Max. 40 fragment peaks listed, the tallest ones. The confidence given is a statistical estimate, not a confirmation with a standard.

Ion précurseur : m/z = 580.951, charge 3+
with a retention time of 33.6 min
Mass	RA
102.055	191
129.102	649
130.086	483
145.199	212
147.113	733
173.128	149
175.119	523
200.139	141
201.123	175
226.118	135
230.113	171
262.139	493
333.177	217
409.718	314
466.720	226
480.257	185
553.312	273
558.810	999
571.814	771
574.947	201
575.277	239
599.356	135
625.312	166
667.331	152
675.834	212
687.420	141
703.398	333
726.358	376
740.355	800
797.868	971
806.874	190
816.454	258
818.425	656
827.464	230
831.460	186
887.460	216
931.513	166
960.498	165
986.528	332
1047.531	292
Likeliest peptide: MRQASSRDLGFTEDK [fairly high, 90%]
PTMs: none
Molecular formula: C71H117N23O26S
Bond coverage: 5 of 14
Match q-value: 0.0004
Stretches of unproven order: M1-D8, L9-F11
What each peak is: 102.055: immonium E | 129.102: y1-H2O | 130.086: y1-NH3 | 147.113: y1 | 262.139: y2 | 466.720: b8²⁺ | 574.947: precursor-H2O³⁺ | 575.277: precursor-NH3³⁺ | 625.312: b11²⁺ | 675.834: b12²⁺ | 740.355: b13²⁺ | 797.868: b14²⁺

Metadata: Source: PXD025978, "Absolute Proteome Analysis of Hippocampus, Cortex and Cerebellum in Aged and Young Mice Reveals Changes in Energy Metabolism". Source organism: Mus musculus. The sample: strain: C57BL/10J; extract: SDS lysate, MED FASP LysC and trypsin digest. For digestion, trypsin was used. Spectra were recorded on Q Exactive HF using HCD fragmentation.